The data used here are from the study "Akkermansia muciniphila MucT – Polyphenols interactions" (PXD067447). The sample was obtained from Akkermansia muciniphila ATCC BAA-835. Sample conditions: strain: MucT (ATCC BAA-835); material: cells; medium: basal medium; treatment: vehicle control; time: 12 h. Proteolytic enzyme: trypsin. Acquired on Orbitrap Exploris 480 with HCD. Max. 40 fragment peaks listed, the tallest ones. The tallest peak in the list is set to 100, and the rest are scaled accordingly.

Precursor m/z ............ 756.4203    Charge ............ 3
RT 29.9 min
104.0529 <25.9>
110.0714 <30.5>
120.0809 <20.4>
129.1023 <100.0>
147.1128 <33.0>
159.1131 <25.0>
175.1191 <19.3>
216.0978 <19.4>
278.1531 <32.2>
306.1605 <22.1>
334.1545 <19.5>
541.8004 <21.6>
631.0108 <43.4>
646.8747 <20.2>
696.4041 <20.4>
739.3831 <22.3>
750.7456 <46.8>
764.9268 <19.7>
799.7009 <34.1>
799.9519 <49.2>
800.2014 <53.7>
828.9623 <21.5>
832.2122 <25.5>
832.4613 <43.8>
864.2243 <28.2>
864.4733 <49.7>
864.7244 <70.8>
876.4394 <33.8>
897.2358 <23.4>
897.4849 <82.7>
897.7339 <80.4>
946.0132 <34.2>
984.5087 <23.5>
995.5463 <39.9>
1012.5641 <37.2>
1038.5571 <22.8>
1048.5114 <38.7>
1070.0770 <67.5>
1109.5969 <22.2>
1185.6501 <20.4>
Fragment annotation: 147.1128 is y1, 278.1531 is y2, 306.1605 is y5++, 739.3831 is y6, 876.4394 is y7, 1185.6501 is y10, 1012.5641 is y18++, 1070.0770 is y19++, 541.8004 is b10++, 646.8747 is b12++, 696.4041 is b13++, 764.9268 is b14++, 828.9623 is b15++, 946.0132 is b17++, 995.5463 is b18++, 129.1023 is y1-H2O, 750.7456 is precursor-NH3+++, 104.0529 is imm(M), 110.0714 is imm(H)
Best hit: KDAANALRELPLVHQYAVMK - 99%
Error: +5.9 ppm
Bonds covered: 10 of 19
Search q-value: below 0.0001
Species: Akkermansia muciniphila
Neutral mass: 2266.239 Da